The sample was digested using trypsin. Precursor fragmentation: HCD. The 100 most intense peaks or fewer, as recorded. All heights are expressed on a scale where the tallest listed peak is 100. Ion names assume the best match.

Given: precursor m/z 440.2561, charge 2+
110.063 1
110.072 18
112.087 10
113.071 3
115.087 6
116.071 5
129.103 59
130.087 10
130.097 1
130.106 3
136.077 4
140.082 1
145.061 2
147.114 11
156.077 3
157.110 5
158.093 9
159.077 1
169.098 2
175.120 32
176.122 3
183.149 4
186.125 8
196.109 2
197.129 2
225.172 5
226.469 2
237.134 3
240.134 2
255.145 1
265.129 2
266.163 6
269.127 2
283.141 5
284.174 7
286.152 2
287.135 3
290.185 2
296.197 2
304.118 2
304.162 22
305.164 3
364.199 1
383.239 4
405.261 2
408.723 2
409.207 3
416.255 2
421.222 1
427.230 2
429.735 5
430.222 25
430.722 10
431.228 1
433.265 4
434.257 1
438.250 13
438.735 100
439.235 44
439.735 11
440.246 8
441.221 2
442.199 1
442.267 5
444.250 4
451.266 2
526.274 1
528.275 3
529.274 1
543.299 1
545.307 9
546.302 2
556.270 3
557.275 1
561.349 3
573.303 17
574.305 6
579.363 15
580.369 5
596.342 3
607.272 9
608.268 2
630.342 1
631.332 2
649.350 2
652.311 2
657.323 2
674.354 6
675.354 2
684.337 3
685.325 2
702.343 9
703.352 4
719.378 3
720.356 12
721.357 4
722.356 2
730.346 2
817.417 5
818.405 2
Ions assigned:
ion	m/z
y1	147.114
y2	284.174
y3	383.239
y5	579.363
y5++	290.185
b6	596.342
y1-H2O	129.103
y1-NH3	130.087
y2-H2O	266.163
b3-H2O	283.141
b5-H2O++	240.134
a2	145.061
Imm-H	110.072
y1-H2O isotope	130.106
y5 isotope	580.369
Interpretation: DGKPVVHK
Estimated probability: 0.95
Lower-ranked matches: n/a
Calculated mass: 878.4974 Da; Precursor mass error: +0.3 ppm; Intensity explained: 23%; Backbone bonds with an ion: 4 of 7; Observed mass: 878.498 Da